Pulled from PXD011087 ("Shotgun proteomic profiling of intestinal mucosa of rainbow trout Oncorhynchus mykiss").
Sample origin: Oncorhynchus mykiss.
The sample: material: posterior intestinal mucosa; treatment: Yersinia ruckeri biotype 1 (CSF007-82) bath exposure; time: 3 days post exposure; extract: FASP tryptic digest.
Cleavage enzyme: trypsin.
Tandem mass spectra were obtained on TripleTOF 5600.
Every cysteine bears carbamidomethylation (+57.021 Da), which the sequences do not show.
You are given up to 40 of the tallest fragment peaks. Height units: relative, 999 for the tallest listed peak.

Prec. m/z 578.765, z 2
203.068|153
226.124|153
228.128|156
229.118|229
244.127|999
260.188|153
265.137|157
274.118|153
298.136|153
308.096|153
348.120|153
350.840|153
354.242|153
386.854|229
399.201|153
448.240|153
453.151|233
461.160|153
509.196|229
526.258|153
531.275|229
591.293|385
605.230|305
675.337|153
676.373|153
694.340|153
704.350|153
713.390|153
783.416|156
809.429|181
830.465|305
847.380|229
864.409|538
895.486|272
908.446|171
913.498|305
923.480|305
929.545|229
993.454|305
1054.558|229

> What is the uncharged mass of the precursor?
The value is 1155.515 Da, the product of (m/z − 1.00728) and 2.

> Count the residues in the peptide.
It contains 9 residues.

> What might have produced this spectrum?
YECLSDEIK, probability 95%

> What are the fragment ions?
244.127 -> y4-NH3++, 453.151 -> b3, 591.293 -> y5, 847.380 -> y7-NH3, 864.409 -> y7, 993.454 -> y8

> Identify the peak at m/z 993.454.
You are looking at y8 at m/z 993.454, which corresponds to the last 8 residues (ECLSDEIK), charge 1+.

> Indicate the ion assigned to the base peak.
The annotation at m/z 244.127 is y4-NH3++, which stands for the last 4 residues (DEIK), charge 2+ after loss of ammonia.

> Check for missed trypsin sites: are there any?
None were missed.